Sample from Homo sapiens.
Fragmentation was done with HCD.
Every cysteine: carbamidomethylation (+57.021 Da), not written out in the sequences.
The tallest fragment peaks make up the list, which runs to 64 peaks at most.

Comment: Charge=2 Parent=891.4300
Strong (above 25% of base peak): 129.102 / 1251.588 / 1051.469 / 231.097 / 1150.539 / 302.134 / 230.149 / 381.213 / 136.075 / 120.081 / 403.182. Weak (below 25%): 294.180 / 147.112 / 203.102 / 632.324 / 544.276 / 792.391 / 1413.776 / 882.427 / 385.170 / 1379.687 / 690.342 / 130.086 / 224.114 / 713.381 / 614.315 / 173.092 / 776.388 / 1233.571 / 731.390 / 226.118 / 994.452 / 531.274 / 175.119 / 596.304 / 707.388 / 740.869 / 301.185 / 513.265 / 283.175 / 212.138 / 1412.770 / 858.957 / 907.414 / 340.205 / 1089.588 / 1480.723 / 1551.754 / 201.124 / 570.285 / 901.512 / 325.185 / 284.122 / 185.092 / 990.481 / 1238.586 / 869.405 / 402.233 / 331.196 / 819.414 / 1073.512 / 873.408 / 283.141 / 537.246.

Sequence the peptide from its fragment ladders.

The uncharged mass of the precursor at m/z 891.4300 (2+) is 1780.845 Da.

We read the y series from the C-terminus, starting from water plus a proton (19.018):
y1 147.112: +128.094 = K
y2 294.180: +147.068 = F
y3 381.213: +87.033 = S
y4 544.276: +163.063 = Y
y6 792.391: +248.115 = possibly F + T
y7 907.414: +115.023 = D
y8 994.452: +87.038 = S
y9 1051.469: +57.017 = G
y10 1150.539: +99.070 = V
y11 1251.588: +101.049 = T
y12 1379.687: +128.099 = K
y13 1480.723: +101.036 = T
y14 1551.754: +71.031 = A
Spacing between the final y ion and MH+: 230.10 = possibly E + T, or M + V

From the N-terminus, the b series, with one proton (1.007) as its origin:
b2 231.097: +230.090 = possibly E + T, or M + V
b3 302.134: +71.037 = A
b4 403.182: +101.048 = T
b5 531.274: +128.092 = K
b6 632.324: +101.050 = T
b7 731.390: +99.066 = V
b? 990.481: +259.091 = possibly C(+57.02) + V, or M + Q
b? 1238.586: +248.105 = possibly F + T

What the steps support is {230.090}ATKTVGSD{248.105}YSFK; they leave the rest open.

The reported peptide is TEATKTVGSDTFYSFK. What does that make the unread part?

The gap of 230.090 is TE, calculated 230.090.
The gap of 248.105 is TF, calculated 248.116.
Peptide mass: 1780.852 Da (calculated).

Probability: 0.99
Fragment annotation: 120.081 F immonium, 129.102 y1-H2O, 130.086 y1-NH3, 136.075 Y immonium, 147.112 y1, 173.092 int. AT, 201.124 int. TV, 203.102 a2, 212.138 int. TK-H2O, 230.149 int. TK, 231.097 b2, 283.175 int. ATK-H2O, 284.122 b3-H2O, 294.180 y2, 301.185 int. ATK, 302.134 b3, 331.196 int. TKT, 381.213 y3, 385.170 b4-H2O, 402.233 int. ATKT, 403.182 b4, 513.265 b5-H2O, 531.274 b5, 544.276 y4, 614.315 b6-H2O, 632.324 b6, 690.342 y12++, 713.381 b7-H2O, 731.390 b7, 740.869 y13++, 776.388 y14++, 792.391 y6, 882.427 precursor-H2O++, 907.414 y7, 990.481 b10, 994.452 y8, 1051.469 y9, 1073.512 b11-H2O, 1150.539 y10, 1233.571 y11-H2O, 1238.586 b12, 1251.588 y11, 1379.687 y12, 1480.723 y13, 1551.754 y14